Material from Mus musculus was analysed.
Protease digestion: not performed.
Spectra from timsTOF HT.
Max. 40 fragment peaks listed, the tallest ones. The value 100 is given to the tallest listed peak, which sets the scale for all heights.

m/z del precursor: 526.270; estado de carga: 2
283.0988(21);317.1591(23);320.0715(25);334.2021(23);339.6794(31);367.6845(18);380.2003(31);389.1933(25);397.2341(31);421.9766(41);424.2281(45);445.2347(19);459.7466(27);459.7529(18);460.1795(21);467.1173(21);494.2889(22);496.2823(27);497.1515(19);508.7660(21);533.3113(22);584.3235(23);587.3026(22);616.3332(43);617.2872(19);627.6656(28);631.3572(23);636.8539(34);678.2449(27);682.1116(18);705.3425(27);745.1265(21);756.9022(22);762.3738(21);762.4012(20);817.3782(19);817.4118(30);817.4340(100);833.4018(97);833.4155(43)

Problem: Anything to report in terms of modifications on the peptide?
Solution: Negative.

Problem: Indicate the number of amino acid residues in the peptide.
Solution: Peptide length = 9 residues.

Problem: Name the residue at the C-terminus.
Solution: Residue: serine (S).

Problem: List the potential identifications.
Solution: AYWRQAGLS
Reliability: 99%
Lower-ranked matches: none close

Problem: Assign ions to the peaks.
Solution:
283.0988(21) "?";317.1591(23) "?";320.0715(25) "?";334.2021(23) "?";339.6794(31) "?";367.6845(18) "?";380.2003(31) "?";389.1933(25) "?";397.2341(31) "?";421.9766(41) "?";424.2281(45) "?";445.2347(19) "?";459.7466(27) "?";459.7529(18) "?";460.1795(21) "?";467.1173(21) "?";494.2889(22) "?";496.2823(27) "?";497.1515(19) "?";508.7660(21) "?";533.3113(22) "?";584.3235(23) "?";587.3026(22) "?";616.3332(43) "?";617.2872(19) "?";627.6656(28) "?";631.3572(23) "y(6)";636.8539(34) "?";678.2449(27) "?";682.1116(18) "?";705.3425(27) "b(5)";745.1265(21) "?";756.9022(22) "?";762.3738(21) "?";762.4012(20) "?";817.3782(19) "?";817.4118(30) "?";817.4340(100) "y(7)";833.4018(97) "b(7)";833.4155(43) "?"

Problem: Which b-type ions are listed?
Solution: b5 and b7.

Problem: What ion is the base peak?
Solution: m/z 817.4340 is labelled y(7), which refers to the last 7 residues (WRQAGLS), charge 1+.